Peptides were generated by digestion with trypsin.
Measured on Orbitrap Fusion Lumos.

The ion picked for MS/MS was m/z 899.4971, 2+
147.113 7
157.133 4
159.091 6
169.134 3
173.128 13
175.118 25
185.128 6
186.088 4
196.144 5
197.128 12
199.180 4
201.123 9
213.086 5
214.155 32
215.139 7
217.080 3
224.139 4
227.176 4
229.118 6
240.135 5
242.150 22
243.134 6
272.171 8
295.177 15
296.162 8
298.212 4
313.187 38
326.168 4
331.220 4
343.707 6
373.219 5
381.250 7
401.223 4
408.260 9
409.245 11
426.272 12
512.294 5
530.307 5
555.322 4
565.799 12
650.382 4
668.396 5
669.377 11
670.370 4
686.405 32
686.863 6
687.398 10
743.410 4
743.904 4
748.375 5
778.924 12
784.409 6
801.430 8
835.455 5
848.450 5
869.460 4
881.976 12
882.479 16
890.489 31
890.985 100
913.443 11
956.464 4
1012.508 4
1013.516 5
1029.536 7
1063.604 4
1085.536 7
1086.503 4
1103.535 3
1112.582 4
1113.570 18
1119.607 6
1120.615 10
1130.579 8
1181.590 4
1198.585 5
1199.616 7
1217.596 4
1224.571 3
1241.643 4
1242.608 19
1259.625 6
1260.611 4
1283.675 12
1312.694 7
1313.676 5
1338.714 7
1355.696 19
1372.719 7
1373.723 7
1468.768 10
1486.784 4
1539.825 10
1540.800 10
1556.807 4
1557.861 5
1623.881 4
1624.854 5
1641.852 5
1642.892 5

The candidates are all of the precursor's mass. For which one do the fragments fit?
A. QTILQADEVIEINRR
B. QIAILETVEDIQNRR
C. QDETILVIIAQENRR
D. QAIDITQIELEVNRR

B fits best. Counting the matched b and y ions gives 5 for A, 19 for B, 4 for C and 6 for D.

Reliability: almost certain
Assigned peaks: 175.12 (y(1)), 331.22 (y(2)), 686.41 (y(5)), 801.43 (y(6)), 1029.54 (y(8)), 1130.58 (y(9)), 565.80 (y(9)^2+), 1259.63 (y(10)), 1372.72 (y(11)), 686.86 (y(11)^2+), 743.41 (y(12)^2+), 778.92 (y(13)^2+), 835.46 (y(14)^2+), 242.15 (b(2)), 313.19 (b(3)), 426.27 (b(4)), 668.40 (b(6)), 1112.58 (b(10)), 1623.88 (b(14)), 669.38 (y(5)-NH3), 784.41 (y(6)-NH3), 913.44 (y(7)-NH3), 1012.51 (y(8)-NH3), 1113.57 (y(9)-NH3), 1242.61 (y(10)-NH3), 1355.70 (y(11)-NH3), 1468.77 (y(12)-NH3), 1539.83 (y(13)-NH3), 224.14 (b(2)-H2O), 295.18 (b(3)-H2O), 296.16 (b(3)-NH3), 408.26 (b(4)-H2O), 409.25 (b(4)-NH3), 650.38 (b(6)-H2O), 214.16 (a(2)), 890.49 (precursor-H2O^2+), 890.99 (precursor-NH3^2+), 157.13 (internal-IA-CO), 173.13 (internal-TV-CO), 185.13 (internal-IA), 199.18 (internal-IL-CO), 201.12 (internal-TV), 215.14 (internal-LE-CO), 227.18 (internal-IL), 229.12 (internal-VE), 243.13 (internal-LE), 298.21 (internal-IAI), 512.29 (internal-IQNR), 1013.52 (y(8)-NH3 isotope), 1373.72 (y(11) isotope)